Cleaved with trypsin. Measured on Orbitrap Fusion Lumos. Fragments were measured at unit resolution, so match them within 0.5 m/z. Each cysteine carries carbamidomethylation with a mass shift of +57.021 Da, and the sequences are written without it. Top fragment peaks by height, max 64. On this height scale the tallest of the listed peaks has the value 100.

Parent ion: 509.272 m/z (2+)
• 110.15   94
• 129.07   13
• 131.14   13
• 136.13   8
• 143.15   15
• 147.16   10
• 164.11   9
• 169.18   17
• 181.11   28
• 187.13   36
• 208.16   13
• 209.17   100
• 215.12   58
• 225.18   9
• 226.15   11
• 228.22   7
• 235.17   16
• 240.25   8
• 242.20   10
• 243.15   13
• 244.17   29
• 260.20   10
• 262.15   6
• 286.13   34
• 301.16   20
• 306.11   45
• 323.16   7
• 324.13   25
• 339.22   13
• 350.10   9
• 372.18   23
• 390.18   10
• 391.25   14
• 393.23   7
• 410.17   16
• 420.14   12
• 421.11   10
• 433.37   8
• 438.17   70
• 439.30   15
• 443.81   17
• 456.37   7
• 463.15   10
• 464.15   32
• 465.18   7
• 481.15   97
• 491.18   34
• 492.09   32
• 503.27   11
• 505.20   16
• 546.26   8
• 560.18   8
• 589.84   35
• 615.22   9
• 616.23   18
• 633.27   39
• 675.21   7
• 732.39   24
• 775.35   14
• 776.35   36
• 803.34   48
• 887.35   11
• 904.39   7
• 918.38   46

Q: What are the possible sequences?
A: VDAVQNFPK
Est. probability: 99%

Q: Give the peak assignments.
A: 129.07 = y1-H2O, 147.16 = y1, 187.13 = a2, 215.12 = b2, 226.15 = y2-H2O, 244.17 = y2, 286.13 = b3, 391.25 = y3, 505.20 = y4, 633.27 = y5, 732.39 = y6, 803.34 = y7, 918.38 = y8